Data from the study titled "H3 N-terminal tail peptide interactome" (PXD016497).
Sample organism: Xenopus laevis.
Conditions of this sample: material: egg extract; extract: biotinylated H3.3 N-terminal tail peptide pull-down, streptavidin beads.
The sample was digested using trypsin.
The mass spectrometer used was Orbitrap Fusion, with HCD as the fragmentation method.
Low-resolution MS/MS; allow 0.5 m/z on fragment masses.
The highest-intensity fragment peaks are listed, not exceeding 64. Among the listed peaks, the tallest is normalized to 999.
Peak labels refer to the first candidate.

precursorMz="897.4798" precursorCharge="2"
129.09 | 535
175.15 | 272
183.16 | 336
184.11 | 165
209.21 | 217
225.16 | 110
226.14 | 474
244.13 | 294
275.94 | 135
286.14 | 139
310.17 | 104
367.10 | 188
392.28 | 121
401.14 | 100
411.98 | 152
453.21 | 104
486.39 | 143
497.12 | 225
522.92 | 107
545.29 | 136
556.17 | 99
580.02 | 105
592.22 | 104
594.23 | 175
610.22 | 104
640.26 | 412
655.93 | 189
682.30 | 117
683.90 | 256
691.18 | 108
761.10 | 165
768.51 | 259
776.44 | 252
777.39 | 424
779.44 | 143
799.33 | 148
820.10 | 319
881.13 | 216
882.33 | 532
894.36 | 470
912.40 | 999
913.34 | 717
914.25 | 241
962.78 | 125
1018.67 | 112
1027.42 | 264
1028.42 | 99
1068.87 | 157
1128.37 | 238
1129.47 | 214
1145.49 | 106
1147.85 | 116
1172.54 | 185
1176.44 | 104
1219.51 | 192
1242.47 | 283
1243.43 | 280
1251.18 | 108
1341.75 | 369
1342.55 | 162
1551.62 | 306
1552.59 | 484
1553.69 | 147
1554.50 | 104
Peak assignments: 175.15 [y1] | 545.29 [y4] | 912.40 [y8] | 1027.42 [y9] | 1128.37 [y10] | 1242.47 [y11] | 1341.75 [y12] | 1551.62 [y14] | 776.44 [y14^2+] | 453.21 [b4] | 882.33 [b8] | 286.14 [y2-17] | 225.16 [b2-18] | 226.14 [b2-17] | 913.34 [y8 isotope] | 1028.42 [y9 isotope] | 1129.47 [y10 isotope] | 1243.43 [y11 isotope] | 1342.55 [y12 isotope]
Suggested sequence: NKPIVNTDPQAAELQR
P(correct): 98%
Calculated mass: 1792.9432 Da
Mass error: +1.1 ppm
Matched intensity: 40%
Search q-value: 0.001
Measured neutral mass: 1792.945 Da